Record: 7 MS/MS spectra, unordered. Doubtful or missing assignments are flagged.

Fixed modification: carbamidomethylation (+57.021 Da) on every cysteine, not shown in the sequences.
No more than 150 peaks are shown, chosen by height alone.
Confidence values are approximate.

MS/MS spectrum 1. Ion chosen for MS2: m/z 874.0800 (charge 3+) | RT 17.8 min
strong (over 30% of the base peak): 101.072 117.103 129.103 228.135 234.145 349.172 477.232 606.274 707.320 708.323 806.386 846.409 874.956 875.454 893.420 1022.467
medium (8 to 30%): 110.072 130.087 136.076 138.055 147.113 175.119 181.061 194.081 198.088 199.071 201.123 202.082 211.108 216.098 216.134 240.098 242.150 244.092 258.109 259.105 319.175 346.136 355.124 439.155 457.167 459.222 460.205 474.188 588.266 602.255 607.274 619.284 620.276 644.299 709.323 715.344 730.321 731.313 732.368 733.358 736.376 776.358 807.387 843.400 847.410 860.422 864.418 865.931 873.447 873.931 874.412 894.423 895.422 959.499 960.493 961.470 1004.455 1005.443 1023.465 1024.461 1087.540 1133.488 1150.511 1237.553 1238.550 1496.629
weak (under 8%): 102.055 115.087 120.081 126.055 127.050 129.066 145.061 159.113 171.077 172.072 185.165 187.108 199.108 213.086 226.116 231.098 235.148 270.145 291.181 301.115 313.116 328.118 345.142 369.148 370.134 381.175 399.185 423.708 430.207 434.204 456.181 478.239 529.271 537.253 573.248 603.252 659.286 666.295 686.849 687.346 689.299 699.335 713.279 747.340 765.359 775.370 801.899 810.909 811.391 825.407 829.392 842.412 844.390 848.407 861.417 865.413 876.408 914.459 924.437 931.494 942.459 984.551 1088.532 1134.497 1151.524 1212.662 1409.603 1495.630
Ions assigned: 147.113 y1 +K; 234.145 y2 +S; 349.172 y3 +D; 477.232 y4 +Q; 606.274 y5 +E; 707.320 y6 +T; 806.386 y7 +V; 893.420 y8 +S; 1022.467 y9 +E; 1237.553 y11 +SQ; 619.284 y11++; 171.077 b1 +[+42.0106]-Q; 129.103 y1-H2O; 130.087 y1-NH3; 216.134 y2-H2O; 459.222 y4-H2O; 460.205 y4-NH3; 588.266 y5-H2O; 1004.455 y9-H2O; 1005.443 y9-NH3; 1133.488 y10-NH3; 434.204 b7-NH3++; 127.050 internal-SG-H2O; 145.061 internal-SG; 159.113 internal-SV-CO; 172.072 internal-GN; 187.108 internal-SV; 198.088 internal-QS-H2O; 201.123 internal-VT; 202.082 internal-NS; 213.086 internal-TE-H2O; 216.098 internal-QS; 231.098 internal-TE; 240.098 internal-QE-H2O; 242.150 internal-LQ; 244.092 internal-QD; 258.109 internal-QE; 259.105 internal-SGN; 301.115 internal-DNA; 345.142 internal-SQE; 346.136 internal-SGNS; 101.072 imm(Q); 102.055 imm(E); 235.148 y2 M+1; 478.239 y4 M+1; 607.274 y5 M+1; 708.323 y6 M+1; 709.323 y6 M+2; 807.387 y7 M+1; 894.423 y8 M+1; 895.422 y8 M+2; 1023.465 y9 M+1; 1024.461 y9 M+2; 1134.497 y10-NH3 M+1; 1238.550 y11 M+1
Putative peptide: [+42.0106]-QWKVDNALQSGNSQESVTEQDSK
ID confidence: 0.99
Observed mass: 2619.218 Da

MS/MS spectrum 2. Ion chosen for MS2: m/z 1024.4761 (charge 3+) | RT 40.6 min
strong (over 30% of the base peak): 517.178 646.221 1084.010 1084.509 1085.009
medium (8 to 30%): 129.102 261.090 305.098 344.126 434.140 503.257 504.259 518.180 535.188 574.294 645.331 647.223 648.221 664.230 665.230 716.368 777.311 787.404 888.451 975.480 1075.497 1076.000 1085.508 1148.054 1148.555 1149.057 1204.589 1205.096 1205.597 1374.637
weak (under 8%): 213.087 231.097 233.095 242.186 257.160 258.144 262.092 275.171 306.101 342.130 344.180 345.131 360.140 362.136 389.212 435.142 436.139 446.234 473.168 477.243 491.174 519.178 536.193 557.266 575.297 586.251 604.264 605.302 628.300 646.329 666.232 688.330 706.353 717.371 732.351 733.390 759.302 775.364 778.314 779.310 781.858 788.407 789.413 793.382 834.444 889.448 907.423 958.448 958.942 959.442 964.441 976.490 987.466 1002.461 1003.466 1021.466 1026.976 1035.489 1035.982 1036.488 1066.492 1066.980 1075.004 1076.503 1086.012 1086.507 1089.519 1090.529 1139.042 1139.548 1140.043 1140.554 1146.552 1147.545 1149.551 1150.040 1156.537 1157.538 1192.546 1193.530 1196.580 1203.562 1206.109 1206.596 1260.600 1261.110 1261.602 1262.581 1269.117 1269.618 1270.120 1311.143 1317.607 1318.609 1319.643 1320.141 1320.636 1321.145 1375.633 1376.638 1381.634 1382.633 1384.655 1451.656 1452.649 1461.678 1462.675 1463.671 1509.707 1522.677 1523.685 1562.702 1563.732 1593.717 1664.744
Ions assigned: 275.171 y2 +QK; 389.212 y3 +N; 446.234 y4 +G; 503.257 y5 +G; 574.294 y6 +A; 645.331 y7 +A; 716.368 y8 +A; 787.404 y9 +A; 888.451 y10 +T; 975.480 y11 +S; 1089.519 y12 +N; 1146.552 y13 +G; 1203.562 y14 +G; 1260.600 y15 +G; 1317.607 y16 +G; 1374.637 y17 +G; 1461.678 y18 +S; 1562.702 y19 +T; 781.858 y19++; 958.448 y22++ +PQQ; 1035.489 y24++ +PG; 1084.010 y25++ +P; 1148.054 y26++ +K; 1204.589 y27++ +L; 1269.117 y28++ +E; 1319.643 y29++ +T; 305.098 b2 +[+42.0106]-MM; 434.140 b3 +E; 535.188 b4 +T; 664.230 b5 +E; 777.311 b6 +L; 1002.461 b8 +KP; 1156.537 b10 +PG; 1381.634 b12 +PQ; 1509.707 b13 +Q; 129.102 y1-H2O; 257.160 y2-H2O; 258.144 y2-NH3; 557.266 y6-NH3; 628.300 y7-NH3; 1026.976 y24-NH3++; 1075.004 y25-H2O++; 1075.497 y25-NH3++; 1139.042 y26-H2O++; 1139.548 y26-NH3++; 1311.143 y29-NH3++; 517.178 b4-H2O; 646.221 b5-H2O; 759.302 b6-H2O; 1593.717 b14-NH3; 213.087 internal-ET-H2O; 231.097 internal-ET; 233.095 internal-ME-CO; 242.186 internal-LK; 261.090 internal-ME; 342.130 internal-ETE-H2O; 344.126 internal-MET-H2O; 344.180 internal-TEL; 360.140 internal-ETE; 362.136 internal-MET; 477.243 internal-PPGPQ; 605.302 internal-PPGPQQ; 262.092 internal-ME M+1; 306.101 b2 M+1; 345.131 internal-MET-H2O M+1; 435.142 b3 M+1; 504.259 y5 M+1; 518.180 b4-H2O M+1; 536.193 b4 M+1; 575.297 y6 M+1; 646.329 y7 M+1; 647.223 b5-H2O M+1; 648.221 b5-H2O M+2; 665.230 b5 M+1; 666.232 b5 M+2; 717.371 y8 M+1; 778.314 b6 M+1; 788.407 y9 M+1; 789.413 y9 M+2; 889.448 y10 M+1; 958.942 y22++ M+1; 959.442 y22++ M+2; 976.490 y11 M+1; 1003.466 b8 M+1; 1035.982 y24++ M+1; 1036.488 y24++ M+2; 1076.000 y25-NH3++ M+1; 1076.503 y25-NH3++ M+2; 1084.509 y25++ M+1; 1085.009 y25++ M+2; 1085.508 y25++ M+3; 1090.529 y12 M+1; 1140.043 y26-NH3++ M+1; 1140.554 y26-NH3++ M+2; 1148.555 y26++ M+1; 1149.057 y26++ M+2; 1149.551 y26++ M+3; 1157.538 b10 M+1; 1205.096 y27++ M+1; 1205.597 y27++ M+2; 1206.109 y27++ M+3; 1261.602 y15 M+1; 1269.618 y28++ M+1; 1270.120 y28++ M+2; 1318.609 y16 M+1; 1320.141 y29++ M+1; 1320.636 y29++ M+2; 1321.145 y29++ M+3; 1375.633 y17 M+1; 1376.638 y17 M+2; 1382.633 b12 M+1; 1462.675 y18 M+1; 1463.671 y18 M+2
Putative peptide: [+42.0106]-MMETELKPPGPQQTSGGGGGNSTAAAAGGNQK
ID confidence: 0.99
Observed mass: 3070.406 Da

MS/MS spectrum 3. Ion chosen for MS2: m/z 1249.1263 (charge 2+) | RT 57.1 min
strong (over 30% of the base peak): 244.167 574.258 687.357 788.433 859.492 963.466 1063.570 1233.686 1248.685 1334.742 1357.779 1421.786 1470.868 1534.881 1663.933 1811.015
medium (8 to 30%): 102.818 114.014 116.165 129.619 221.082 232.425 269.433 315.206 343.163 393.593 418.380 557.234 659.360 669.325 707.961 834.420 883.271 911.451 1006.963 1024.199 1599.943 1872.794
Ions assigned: 244.167 y2 +PK; 315.206 y3 +A; 788.433 y8; 574.258 b6; 669.325 b7-H2O
Putative peptide: SSGLNDLFELSTGIGM[+15.9949]APGGYVAPK
ID confidence: 0.60
Next best: something unlisted - 0.40
Observed mass: 2496.238 Da

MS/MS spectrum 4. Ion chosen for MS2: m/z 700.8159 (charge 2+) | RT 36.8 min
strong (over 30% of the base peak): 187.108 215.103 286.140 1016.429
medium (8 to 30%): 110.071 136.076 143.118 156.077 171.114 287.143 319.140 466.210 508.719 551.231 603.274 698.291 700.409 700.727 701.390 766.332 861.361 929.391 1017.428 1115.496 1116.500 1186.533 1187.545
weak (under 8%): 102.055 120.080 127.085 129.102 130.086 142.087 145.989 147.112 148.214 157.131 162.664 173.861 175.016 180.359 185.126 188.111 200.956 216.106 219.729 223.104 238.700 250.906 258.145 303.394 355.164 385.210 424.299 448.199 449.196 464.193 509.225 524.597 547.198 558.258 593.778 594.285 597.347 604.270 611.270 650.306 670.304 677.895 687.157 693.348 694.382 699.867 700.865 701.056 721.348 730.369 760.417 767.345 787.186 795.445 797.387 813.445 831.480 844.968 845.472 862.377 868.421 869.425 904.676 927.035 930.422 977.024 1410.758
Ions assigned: 156.077 y1 +H; 319.140 y2 +Y; 466.210 y3 +F; 603.274 y4 +H; 766.332 y5 +Y; 929.391 y6 +Y; 1016.429 y7 +S; 508.719 y7++; 1115.496 y8 +V; 558.258 y8++; 1186.533 y9 +A; 593.778 y9++; 215.103 b2 +DV; 286.140 b3 +A; 385.210 b4 +V; 448.199 y3-H2O; 187.108 a2; 258.145 a3; 143.118 internal-VA-CO; 171.114 internal-VA; 464.193 internal-YYH; 110.071 imm(H); 120.080 imm(F); 136.076 imm(Y); 188.111 a2 M+1; 216.106 b2 M+1; 287.143 b3 M+1; 509.225 y7++ M+1; 594.285 y9++ M+1; 1017.428 y7 M+1; 1116.500 y8 M+1; 1187.545 y9 M+1
Putative peptide: DVAVSYYHFYH
ID confidence: 0.99
Observed mass: 1399.617 Da

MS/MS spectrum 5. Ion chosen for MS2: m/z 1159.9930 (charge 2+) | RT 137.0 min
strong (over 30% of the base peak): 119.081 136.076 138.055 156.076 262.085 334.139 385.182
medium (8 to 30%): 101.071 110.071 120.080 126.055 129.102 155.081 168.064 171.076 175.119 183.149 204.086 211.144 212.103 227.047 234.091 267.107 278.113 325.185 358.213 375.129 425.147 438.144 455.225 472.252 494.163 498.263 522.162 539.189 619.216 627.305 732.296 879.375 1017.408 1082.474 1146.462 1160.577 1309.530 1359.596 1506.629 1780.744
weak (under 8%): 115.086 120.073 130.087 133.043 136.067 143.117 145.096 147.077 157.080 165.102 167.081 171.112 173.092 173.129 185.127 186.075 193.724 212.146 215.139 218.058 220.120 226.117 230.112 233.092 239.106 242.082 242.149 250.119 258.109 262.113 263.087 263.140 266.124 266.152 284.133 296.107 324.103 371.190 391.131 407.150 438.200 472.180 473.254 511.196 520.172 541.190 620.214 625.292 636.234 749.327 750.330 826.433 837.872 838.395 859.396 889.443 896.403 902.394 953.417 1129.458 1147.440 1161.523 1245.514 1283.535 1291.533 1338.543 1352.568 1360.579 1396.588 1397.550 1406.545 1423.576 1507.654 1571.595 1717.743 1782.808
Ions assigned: 156.076 y1 +H; 284.133 y2 +Q; 385.182 y3 +T; 498.263 y4 +I; 627.305 y5 +E; 902.394 y7 +M[+15.9949]Q; 1017.408 y8 +D; 1146.462 y9 +E; 1309.530 y10 +Y; 1423.576 y11 +N; 1780.744 y14 +PLF; 262.085 b2 +TC; 425.147 b3 +Y; 539.189 b4 +N; 636.234 b5 +P; 749.327 b6 +L; 896.403 b7 +F; 266.124 y2-H2O; 267.107 y2-NH3; 1082.474 y9-CH4SO; 1129.458 y9-NH3; 1291.533 y10-H2O; 1406.545 y11-NH3; 522.162 b4-NH3; 619.216 b5-NH3; 732.296 b6-NH3; 879.375 b7-NH3; 234.091 a2; 511.196 a4; 183.149 internal-PL-CO; 211.144 internal-PL; 212.103 internal-NP; 215.139 internal-IT; 230.112 internal-TQ; 250.119 internal-YN-CO; 258.109 internal-QE; 278.113 internal-YN; 325.185 internal-NPL; 358.213 internal-PLF; 371.190 internal-QEI; 438.144 internal-CYN; 472.252 internal-NPLF; 520.172 internal-EDM[+15.9949]Q; 101.071 imm(Q); 110.071 imm(H); 120.080 imm(F); 133.043 imm(C(cam)); 136.076 imm(Y); 157.080 y1 M+1; 212.146 internal-PL M+1; 263.087 b2 M+1; 473.254 internal-NPLF M+1; 620.214 b5-NH3 M+1; 750.330 b6 M+1
Putative peptide: TCYNPLFNYEDM[+15.9949]QEITQH
ID confidence: 0.99
Observed mass: 2317.971 Da

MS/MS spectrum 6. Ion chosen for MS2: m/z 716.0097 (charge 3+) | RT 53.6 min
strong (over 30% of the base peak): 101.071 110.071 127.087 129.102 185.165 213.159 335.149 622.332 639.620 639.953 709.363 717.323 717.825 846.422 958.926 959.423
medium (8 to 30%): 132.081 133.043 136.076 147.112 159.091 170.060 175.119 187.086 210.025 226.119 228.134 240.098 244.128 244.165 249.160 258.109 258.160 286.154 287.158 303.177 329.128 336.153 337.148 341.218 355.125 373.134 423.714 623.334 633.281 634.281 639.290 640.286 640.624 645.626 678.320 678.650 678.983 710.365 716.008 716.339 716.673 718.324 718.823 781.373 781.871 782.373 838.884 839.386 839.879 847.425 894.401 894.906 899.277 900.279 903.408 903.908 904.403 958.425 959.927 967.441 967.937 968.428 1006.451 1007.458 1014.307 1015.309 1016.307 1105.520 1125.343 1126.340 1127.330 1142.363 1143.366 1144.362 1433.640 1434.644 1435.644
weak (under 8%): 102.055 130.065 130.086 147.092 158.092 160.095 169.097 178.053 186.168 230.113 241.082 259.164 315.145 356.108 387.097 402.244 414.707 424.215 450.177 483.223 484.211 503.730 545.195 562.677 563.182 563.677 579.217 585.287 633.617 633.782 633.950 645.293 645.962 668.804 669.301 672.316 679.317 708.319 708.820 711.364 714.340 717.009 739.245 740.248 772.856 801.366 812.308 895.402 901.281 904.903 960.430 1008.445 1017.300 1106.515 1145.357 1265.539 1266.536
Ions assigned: 175.119 y1 +R; 303.177 y3 +GA; 402.244 y4 +V; 622.332 y6 +GY; 709.363 y7 +S; 846.422 y8 +H; 423.714 y8++; 1006.451 y9 +C; 503.730 y9++; 1105.520 y10 +V; 633.281 y11++ +C; 668.804 y12++ +A; 1433.640 y13 +P; 781.373 y14++ +K; 838.884 y15++ +D; 903.408 y16++ +E; 967.441 y17++ +Q; 645.293 y17+++; 678.320 y18+++ +V; 213.159 b2 +LV; 341.218 b3 +Q; 585.287 b5 +ED; 158.092 y1-NH3; 286.154 y3-NH3; 414.707 y8-H2O++; 708.319 y13-H2O++; 772.856 y14-NH3++; 894.401 y16-H2O++; 958.425 y17-H2O++; 958.926 y17-NH3++; 185.165 a2; 716.008 precursor+++; 169.097 internal-PA; 228.134 internal-VQ; 230.113 internal-QE-CO; 240.098 internal-QE-H2O; 244.128 internal-DK; 258.109 internal-QE; 329.128 internal-PAC; 355.125 internal-QED-H2O; 373.134 internal-QED; 101.071 imm(Q); 102.055 imm(E); 110.071 imm(H); 133.043 imm(C(cam)); 136.076 imm(Y); 186.168 a2 M+1; 287.158 y3-NH3 M+1; 424.215 y8++ M+1; 623.334 y6 M+1; 633.782 y11++ M+1; 645.626 y17+++ M+1; 645.962 y17+++ M+2; 669.301 y12++ M+1; 678.650 y18+++ M+1; 678.983 y18+++ M+2; 679.317 y18+++ M+3; 708.820 y13-H2O++ M+1; 710.365 y7 M+1; 711.364 y7 M+2; 716.339 precursor+++ M+1; 716.673 precursor+++ M+2; 717.009 precursor+++ M+3; 781.871 y14++ M+1; 782.373 y14++ M+2; 839.386 y15++ M+1; 847.425 y8 M+1; 894.906 y16-H2O++ M+1; 895.402 y16-H2O++ M+2; 903.908 y16++ M+1; 904.403 y16++ M+2; 904.903 y16++ M+3; 959.423 y17-NH3++ M+1; 959.927 y17-NH3++ M+2; 960.430 y17-NH3++ M+3; 967.937 y17++ M+1; 1007.458 y9 M+1; 1106.515 y10 M+1; 1434.644 y13 M+1; 1435.644 y13 M+2
Putative peptide: LVQEDKPACVCHSGYVGAR
ID confidence: 0.99
Observed mass: 2145.007 Da

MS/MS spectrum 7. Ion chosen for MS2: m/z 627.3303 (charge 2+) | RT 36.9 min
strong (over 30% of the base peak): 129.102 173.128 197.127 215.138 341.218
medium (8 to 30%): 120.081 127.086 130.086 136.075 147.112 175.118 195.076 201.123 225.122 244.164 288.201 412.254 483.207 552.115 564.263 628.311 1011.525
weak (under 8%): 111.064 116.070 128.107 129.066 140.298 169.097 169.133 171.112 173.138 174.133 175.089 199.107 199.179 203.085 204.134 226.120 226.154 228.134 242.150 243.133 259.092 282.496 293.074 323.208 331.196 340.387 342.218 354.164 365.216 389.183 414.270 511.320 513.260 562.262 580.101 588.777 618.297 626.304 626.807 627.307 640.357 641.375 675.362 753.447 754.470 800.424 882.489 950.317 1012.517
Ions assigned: 147.112 y1 +K; 244.164 y2 +P; 341.218 y3 +P; 412.254 y4 +A; 511.320 y5 +V; 640.357 y6 +E; 753.447 y7 +I; 882.489 y8 +E; 1011.525 y9 +E; 243.133 b2 +[+42.0106]-SI; 129.102 y1-H2O; 130.086 y1-NH3; 226.154 y2-H2O; 323.208 y3-H2O; 225.122 b2-H2O; 354.164 b3-H2O; 483.207 b4-H2O; 215.138 a2; 365.216 internal-VAPP; 342.218 y3 M+1
Putative peptide: [+42.0106]-SIEEIEVAPPK
ID confidence: 0.99
Observed mass: 1252.646 Da

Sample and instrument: Species of origin: Homo sapiens. For these spectra the fragmentation method was HCD.